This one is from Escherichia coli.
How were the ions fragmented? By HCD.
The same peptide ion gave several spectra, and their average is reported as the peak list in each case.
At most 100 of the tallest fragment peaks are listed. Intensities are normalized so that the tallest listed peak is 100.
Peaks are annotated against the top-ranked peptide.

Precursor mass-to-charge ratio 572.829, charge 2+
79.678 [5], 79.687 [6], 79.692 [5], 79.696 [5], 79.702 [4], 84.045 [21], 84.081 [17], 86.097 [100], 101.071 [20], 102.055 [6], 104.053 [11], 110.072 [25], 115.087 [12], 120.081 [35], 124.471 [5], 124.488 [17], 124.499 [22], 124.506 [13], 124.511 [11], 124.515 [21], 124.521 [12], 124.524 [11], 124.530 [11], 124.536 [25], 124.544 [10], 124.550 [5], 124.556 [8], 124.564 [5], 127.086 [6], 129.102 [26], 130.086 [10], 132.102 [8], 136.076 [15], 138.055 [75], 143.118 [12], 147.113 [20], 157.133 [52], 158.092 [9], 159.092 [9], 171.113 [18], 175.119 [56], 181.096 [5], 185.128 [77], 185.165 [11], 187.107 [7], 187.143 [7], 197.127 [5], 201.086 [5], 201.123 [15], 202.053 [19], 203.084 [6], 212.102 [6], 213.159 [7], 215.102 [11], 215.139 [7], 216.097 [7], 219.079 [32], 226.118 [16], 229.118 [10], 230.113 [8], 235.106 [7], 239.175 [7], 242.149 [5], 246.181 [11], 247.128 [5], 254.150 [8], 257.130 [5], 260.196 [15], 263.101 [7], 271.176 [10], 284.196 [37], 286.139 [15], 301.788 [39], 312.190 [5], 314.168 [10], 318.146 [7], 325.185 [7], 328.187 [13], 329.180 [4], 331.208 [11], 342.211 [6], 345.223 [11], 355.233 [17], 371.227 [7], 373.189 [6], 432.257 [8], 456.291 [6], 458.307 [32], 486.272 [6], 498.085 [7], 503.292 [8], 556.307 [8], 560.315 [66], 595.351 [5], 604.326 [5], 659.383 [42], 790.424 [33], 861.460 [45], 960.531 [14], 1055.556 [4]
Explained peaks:
ion	m/z
y(1) +R	175.119
y(4) +GVT	432.257
y(5) +A	503.292
y(6) +G	560.315
y(7) +V	659.383
y(8) +M	790.424
y(9) +A	861.460
y(10) +V	960.531
b(2) +AL	185.128
b(3) +V	284.196
b(4) +A	355.233
b(5) +M	486.272
y(1)-NH3	158.092
a(2)	157.133
internal-AGVT	329.180
imm(L/I)	86.097
imm(M)	104.053
Best hit: ALVAMVGAGVTR
How sure: 99%
Cleavages seen: 8 of 11
Species: Escherichia coli